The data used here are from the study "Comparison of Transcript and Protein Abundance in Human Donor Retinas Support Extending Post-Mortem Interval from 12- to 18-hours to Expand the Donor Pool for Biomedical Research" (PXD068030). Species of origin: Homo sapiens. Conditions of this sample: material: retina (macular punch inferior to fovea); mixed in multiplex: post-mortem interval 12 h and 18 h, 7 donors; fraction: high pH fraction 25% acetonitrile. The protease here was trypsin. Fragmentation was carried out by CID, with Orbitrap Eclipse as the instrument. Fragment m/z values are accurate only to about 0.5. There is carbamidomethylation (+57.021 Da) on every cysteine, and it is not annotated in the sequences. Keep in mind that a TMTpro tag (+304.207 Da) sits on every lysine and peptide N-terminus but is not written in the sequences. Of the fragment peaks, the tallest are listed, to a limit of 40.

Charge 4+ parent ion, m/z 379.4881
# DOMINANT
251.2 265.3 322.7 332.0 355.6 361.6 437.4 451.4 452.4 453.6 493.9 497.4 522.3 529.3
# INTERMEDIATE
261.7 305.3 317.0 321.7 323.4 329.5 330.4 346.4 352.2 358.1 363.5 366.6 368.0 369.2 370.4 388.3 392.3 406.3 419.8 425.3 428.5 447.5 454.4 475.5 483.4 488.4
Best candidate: SHILTHAK
Estimated probability: 0.99
Modifications: only the fixed ones | Matched intensity: 38% | Bonds covered: 5 of 7 | Source protein: Transcriptional repressor protein YY1 (YY1, P25490) | Residues: 402-409 | Precursor neutral mass: 1513.923 Da
Peaks accounted for: 265.3 b2^2; 392.3 b1; 437.4 y5^2; 451.4 y1; 493.9 y6^2; 497.4 b6^2; 522.3 y2; 529.3 b2